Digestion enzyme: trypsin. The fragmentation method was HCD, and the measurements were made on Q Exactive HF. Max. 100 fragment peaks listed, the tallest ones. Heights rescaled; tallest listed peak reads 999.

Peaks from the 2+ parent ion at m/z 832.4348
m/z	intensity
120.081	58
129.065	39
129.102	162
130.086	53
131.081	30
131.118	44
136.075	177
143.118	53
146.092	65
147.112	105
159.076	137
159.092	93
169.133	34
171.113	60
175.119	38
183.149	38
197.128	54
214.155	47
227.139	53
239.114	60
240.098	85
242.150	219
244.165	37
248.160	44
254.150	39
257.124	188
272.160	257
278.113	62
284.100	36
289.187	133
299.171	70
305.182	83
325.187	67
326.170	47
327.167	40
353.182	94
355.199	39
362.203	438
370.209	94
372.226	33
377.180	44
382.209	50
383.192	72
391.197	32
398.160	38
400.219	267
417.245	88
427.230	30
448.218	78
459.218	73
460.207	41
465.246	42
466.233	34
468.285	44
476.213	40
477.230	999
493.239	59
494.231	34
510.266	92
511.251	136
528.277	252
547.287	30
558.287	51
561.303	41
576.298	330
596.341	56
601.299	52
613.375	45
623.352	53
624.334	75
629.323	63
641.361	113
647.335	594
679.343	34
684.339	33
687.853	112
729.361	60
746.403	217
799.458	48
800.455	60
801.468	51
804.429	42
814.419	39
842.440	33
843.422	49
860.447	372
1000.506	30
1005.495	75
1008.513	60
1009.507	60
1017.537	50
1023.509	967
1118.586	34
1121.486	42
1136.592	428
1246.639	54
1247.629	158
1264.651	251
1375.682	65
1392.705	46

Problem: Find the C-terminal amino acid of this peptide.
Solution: K, that is, lysine.

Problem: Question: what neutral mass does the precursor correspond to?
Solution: The expression (m/z − 1.00728) × 2 evaluates to 1662.855 Da.

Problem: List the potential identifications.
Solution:
1. TGLQQIYNVAVN(deam)GGTK (prob. 0.99)

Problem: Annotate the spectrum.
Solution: y1-H2O at 129.102, y1-NH3 at 130.086, a2 at 131.081, imm(Y) at 136.075, int. GL-CO at 143.118, y1 at 147.112, b2 at 159.076, int. GL at 171.113, int. LQ-CO at 214.155, int. LQ at 242.150, a3 at 244.165, y2 at 248.160, b3-H2O at 254.150, int. QQ at 257.124, b3 at 272.160, int. YN at 278.113, int. GLQ at 299.171, y3 at 305.182, y4 at 362.203, int. LQQ at 370.209, a4 at 372.226, int. YNV at 377.180, b4-H2O at 382.209, b4-NH3 at 383.192, int. IYN at 391.197, b4 at 400.219, int. GLQQ at 427.230, int. YNVA at 448.218, y5-H2O at 459.218, y5-NH3 at 460.207, y5 at 477.230, b5-H2O at 510.266, b5-NH3 at 511.251, b5 at 528.277, y6-H2O at 558.287, y6 at 576.298, b6-H2O at 623.352, b6-NH3 at 624.334, y7-H2O at 629.323, b6 at 641.361, y7 at 647.335, y13-H2O++ at 687.853, y8 at 746.403, b7 at 804.429, y9-H2O at 842.440, y9-NH3 at 843.422, y9 at 860.447, b9-NH3 at 1000.506, y10-H2O at 1005.495, b9 at 1017.537, y10 at 1023.509, y11-H2O at 1118.586, y11 at 1136.592, y12-H2O at 1246.639, y12-NH3 at 1247.629, y12 at 1264.651, y13-NH3 at 1375.682, y13 at 1392.705

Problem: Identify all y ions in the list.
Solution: y1, y2, y3, y4, y5, y6, y7, y8, y9, y10, y11, y12 and y13.